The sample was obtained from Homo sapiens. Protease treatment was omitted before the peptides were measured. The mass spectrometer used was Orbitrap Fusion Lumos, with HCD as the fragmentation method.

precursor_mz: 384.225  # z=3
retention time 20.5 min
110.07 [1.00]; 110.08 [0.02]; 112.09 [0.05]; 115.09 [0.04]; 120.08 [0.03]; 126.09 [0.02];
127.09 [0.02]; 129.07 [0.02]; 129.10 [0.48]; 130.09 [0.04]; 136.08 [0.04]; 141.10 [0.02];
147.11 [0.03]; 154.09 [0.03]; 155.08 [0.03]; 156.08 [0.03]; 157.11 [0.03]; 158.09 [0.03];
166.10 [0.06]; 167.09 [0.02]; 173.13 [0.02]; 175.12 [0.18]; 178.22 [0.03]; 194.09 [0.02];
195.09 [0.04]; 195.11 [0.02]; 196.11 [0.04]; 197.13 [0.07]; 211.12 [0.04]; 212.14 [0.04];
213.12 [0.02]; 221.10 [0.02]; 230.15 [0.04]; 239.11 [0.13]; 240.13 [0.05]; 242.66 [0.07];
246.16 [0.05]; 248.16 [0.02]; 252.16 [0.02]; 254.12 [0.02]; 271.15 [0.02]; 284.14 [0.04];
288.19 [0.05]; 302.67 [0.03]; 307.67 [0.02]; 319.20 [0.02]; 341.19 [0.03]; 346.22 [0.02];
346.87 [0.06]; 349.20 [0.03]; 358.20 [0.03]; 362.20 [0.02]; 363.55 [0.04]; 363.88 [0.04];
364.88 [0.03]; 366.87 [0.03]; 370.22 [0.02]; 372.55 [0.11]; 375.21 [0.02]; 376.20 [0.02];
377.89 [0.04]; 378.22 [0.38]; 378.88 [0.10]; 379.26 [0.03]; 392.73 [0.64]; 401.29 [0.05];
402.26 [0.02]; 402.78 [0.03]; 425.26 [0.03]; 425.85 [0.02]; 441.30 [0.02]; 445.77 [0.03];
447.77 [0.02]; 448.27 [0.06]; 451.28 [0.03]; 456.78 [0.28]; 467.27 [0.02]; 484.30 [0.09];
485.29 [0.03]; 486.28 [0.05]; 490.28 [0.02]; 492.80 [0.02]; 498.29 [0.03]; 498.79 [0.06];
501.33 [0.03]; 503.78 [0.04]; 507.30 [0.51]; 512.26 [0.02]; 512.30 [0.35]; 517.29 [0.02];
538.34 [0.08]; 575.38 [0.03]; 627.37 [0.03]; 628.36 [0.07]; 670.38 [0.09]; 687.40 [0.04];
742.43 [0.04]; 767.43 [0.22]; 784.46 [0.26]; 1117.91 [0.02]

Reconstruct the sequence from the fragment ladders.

The precursor's neutral mass is 1149.653 Da, given m/z 384.225 and charge 3+.

The y-ion series, read from the C-terminus, with a start of 19.018 (water plus a proton):
y1 175.12: +156.10 = R
y2 246.16: +71.04 = A
y3 402.26: +156.10 = R
y4 501.33: +99.07 = V
y5 687.40: +186.07 = W
y6 784.46: +97.06 = P
Last y -> MH+ (whole peptide): 366.20 = a stretch of undetermined residues

Together the steps give [366.20]PWVRAR, with each open stretch written as its mass.

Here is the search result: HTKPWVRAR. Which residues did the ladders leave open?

366.20 = HTK (calculated 366.202)
Its calculated mass is 1149.652 Da, and the precursor gives 1149.653.

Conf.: 99%
Annotated peaks:
110.07 Imm-H
392.73 y6(2+)
507.30 y8(2+)
378.22 precursor-18(3+)
456.78 y7(2+)
784.46 y6
767.43 y6-17
175.12 y1
239.11 b2
484.30 y4-17
670.38 y5-17
448.27 y7-17(2+)
498.79 y8-17(2+)
246.16 y2
112.09 Imm-R-17
211.12 a2
212.14 int(TK-18)
230.15 int(TK)
687.40 y5
284.14 int(PW)
498.29 y8-18(2+)
349.20 b3-18
501.33 y4
157.11 y1-18
158.09 y1-17
221.10 b2-18
375.21 b6(2+)
402.26 y3